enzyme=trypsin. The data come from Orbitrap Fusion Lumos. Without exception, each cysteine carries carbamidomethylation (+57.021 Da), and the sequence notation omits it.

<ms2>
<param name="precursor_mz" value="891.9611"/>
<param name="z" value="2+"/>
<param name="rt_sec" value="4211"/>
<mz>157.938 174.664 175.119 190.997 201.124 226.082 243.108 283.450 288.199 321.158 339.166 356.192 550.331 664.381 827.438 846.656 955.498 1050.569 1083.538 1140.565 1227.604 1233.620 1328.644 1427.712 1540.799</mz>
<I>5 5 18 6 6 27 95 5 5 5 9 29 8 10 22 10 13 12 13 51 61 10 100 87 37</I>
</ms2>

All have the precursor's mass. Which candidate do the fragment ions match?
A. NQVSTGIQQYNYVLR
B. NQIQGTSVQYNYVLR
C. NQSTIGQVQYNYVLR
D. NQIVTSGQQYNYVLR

NQIVTSGQQYNYVLR, candidate D.

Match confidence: 0.99
Fragment matches: 175.119 is y1, 201.124 is int VT, 226.082 is b2-NH3, 243.108 is b2, 288.199 is y2, 339.166 is b3-NH3, 356.192 is b3, 550.331 is y4, 664.381 is y5, 827.438 is y6, 955.498 is y7, 1083.538 is y8, 1140.565 is y9, 1227.604 is y10, 1328.644 is y11, 1427.712 is y12, 1540.799 is y13